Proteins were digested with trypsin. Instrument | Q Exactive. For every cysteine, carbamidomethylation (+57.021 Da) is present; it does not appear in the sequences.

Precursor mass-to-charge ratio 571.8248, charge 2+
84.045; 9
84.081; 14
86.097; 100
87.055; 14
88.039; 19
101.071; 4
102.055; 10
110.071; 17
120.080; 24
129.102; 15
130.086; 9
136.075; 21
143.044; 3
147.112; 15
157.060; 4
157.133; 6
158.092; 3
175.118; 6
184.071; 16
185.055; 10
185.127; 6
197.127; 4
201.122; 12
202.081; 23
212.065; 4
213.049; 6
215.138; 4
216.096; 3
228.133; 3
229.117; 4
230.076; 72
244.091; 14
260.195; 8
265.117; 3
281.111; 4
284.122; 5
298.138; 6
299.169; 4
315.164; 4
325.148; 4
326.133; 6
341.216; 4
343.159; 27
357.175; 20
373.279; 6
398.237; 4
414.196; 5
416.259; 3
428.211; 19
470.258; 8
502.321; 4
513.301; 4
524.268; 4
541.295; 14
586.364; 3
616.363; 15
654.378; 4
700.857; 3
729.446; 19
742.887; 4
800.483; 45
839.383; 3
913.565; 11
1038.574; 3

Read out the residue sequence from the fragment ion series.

The precursor appears at m/z 571.8248 with charge 2+; its neutral mass is 1141.635 Da.

From the C-terminus, the y series, with water plus one proton (19.018) as its origin:
y1 147.112: +128.094 = K
y2 260.195: +113.083 = L/I
y3 373.279: +113.084 = L/I
y4 502.321: +129.042 = E
y5 616.363: +114.042 = N
y6 729.446: +113.083 = L/I
y7 800.483: +71.037 = A
y8 913.565: +113.082 = L/I
How far from the last y ion to MH+? 229.08 = perhaps D + N (order unknown)

b series, N-terminal residue first, counted from a proton (1.007):
b2 230.076: +229.069 = perhaps D + N (order unknown)
b3 343.159: +113.083 = L/I
b4 414.196: +71.037 = A

Result: <gap 229.069>LALNELLK, incomplete where a mass is shown. Mass does not tell L from I, so L stands for either.

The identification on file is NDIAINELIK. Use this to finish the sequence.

ND weighs 229.070, for the gap of 229.069.
Peptide mass: 1141.634 Da (calculated).

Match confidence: very high
Annotated peaks: 86.097 -> imm. L/I; 230.076 -> b2; 800.483 -> y7; 343.159 -> b3; 202.081 -> a2; 357.175 -> int. INE; 88.039 -> imm. D; 729.446 -> y6; 428.211 -> int. AINE; 147.112 -> y1; 616.363 -> y5; 129.102 -> y1-H2O; 244.091 -> int. NE; 87.055 -> a1; 84.081 -> imm. K-NH3; 201.122 -> int. DI-CO; 913.565 -> y8; 102.055 -> imm. E; 84.045 -> imm. E-H2O; 130.086 -> y1-NH3; 470.258 -> int. INEL; 260.195 -> y2; 373.279 -> y3; 326.133 -> b3-NH3; 157.133 -> int. IA-CO; 185.127 -> int. IA; 213.049 -> b2-NH3; 414.196 -> b4; 325.148 -> b3-H2O; 315.164 -> a3; 299.169 -> int. AIN; 502.321 -> y4; 229.117 -> int. DI; 212.065 -> b2-H2O; 216.096 -> int. NE-CO; 228.133 -> int. IN